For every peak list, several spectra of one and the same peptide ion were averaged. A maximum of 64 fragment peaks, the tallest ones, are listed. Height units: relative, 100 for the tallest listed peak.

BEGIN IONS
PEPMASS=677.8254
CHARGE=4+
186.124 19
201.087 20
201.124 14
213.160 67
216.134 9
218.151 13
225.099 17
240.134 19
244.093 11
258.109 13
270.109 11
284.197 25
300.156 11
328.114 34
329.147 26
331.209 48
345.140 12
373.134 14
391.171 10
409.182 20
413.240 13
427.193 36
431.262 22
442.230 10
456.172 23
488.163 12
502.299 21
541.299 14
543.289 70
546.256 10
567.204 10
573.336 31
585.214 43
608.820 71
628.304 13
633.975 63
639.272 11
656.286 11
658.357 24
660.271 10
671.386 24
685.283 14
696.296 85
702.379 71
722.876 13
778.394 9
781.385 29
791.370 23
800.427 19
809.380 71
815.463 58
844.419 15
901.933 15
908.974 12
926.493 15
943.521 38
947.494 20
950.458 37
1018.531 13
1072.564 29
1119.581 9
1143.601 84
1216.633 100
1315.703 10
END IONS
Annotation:
225.099,b2
244.093,int. DQ
258.109,int. QE
270.109,int. PN[Deamidated]G
300.156,int. TTP
328.114,int. PDD
331.209,y3
373.134,int. DQE
409.182,b4-H2O
427.193,b4
456.172,int. PDDQ
488.163,int. DDQE
543.289,y5
546.256,int. PTAFE
585.214,int. PDDQE
608.820,y11^2
633.975,y17^3
639.272,b6
658.357,y12^2
671.386,y6
696.296,b7
722.876,y13^2
778.394,y14-NH3^2
781.385,a8
791.370,b8-H2O
800.427,y7
809.380,b8
844.419,y15^2
901.933,y16^2
947.494,y8
950.458,y17^2
1018.531,y9
1119.581,y10
1216.633,y11
1315.703,y12
Top hit: HSTTPN[Deamidated]GIPDDQEVPTAFEKPDVGR (99%)
Formula: C116H178N32O43
Intensity explained: 59%
Bonds covered: 17 of 24

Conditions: In terms of species, the sample is from Escherichia coli. These are HCD spectra.